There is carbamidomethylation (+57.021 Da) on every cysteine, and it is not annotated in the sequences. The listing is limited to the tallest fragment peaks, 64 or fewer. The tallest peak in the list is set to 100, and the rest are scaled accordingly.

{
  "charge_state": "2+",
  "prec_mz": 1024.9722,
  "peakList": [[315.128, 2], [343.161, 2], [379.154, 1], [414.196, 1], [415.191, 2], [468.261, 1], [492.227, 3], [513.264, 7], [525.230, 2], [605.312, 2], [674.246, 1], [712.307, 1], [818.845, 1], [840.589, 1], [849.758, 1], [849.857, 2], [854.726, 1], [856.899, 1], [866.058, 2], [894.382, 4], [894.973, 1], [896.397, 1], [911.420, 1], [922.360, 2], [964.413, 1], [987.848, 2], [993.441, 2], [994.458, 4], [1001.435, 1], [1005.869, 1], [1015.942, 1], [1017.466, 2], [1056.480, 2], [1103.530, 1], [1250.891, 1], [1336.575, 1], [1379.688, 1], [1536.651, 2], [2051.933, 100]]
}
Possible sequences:
1. AVGDAVAEDEVVCEIETDK	0.99
Modifications: only the fixed ones; Monoisotopic mass: 2047.9256 Da; Explained intensity: 16%; Cleavages seen: 8 of 18; Protein: Dihydrolipoyllysine-residue succinyltransferase component of 2-oxoglutarate dehydrogenase complex, mitochondrial (Dlst, Q9D2G2); Protein positions: 93-111; Protein's organism: Mus musculus; Measured neutral mass: 2047.930 Da; Residues whose order the peaks leave open: A1-D4, A7-E8, D9-V11, C13-E14, E16-K19
Interpreted peaks: 343.161 [b4]; 414.196 [b5]; 492.227 [y4]; 513.264 [b6]; 605.312 [y5]; 894.382 [y7]; 993.441 [y8]; 1056.480 [b11]; 1336.575 [y11]; 1536.651 [y13]

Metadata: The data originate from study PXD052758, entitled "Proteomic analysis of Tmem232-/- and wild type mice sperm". This one is from Mus musculus. The sample: material: sperm from caudal epididymis; time: 8 weeks old; multiplexed genotypes: Tmem232 knockout and wild type. The proteins were cleaved with trypsin. Run on timsTOF Pro. Peaks come from MaxQuant's processed lists, in which most multiply charged fragments are given as 1+.